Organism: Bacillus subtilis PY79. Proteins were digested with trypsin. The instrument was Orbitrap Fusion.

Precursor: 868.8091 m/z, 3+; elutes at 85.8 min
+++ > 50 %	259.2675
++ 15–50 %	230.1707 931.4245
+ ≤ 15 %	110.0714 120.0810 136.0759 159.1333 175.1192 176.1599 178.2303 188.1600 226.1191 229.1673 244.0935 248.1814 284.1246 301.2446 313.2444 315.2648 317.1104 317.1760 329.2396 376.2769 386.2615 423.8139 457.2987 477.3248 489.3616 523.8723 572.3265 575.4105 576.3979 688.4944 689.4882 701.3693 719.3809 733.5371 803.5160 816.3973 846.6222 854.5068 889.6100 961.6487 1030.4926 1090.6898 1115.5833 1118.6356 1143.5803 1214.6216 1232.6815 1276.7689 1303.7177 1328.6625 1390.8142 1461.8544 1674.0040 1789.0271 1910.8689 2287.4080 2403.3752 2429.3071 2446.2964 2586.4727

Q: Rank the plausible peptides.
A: [TMT6plex]-VQDEN[Deamidated]DVLANWEN[Deamidated]IK[TMT6plex]K[TMT6plex]
Estimated probability: 99%

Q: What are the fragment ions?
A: 230.1707 tag ion, 931.4245 b6, 376.2769 y1, 572.3265 b3, 816.3973 b5, 329.2396 b1, 423.8139 y3^2+, 1030.4926 b7, 961.6487 y4, 301.2446 a1, 1143.5803 b8, 701.3693 b4, 1276.7689 y6, 733.5371 y2, 1090.6898 y5, 457.2987 b2, 1390.8142 y7, 1461.8544 y8, 846.6222 y3, 1789.0271 y11, 1214.6216 b9, 1674.0040 y10, 1328.6625 b10, 1115.5833 a8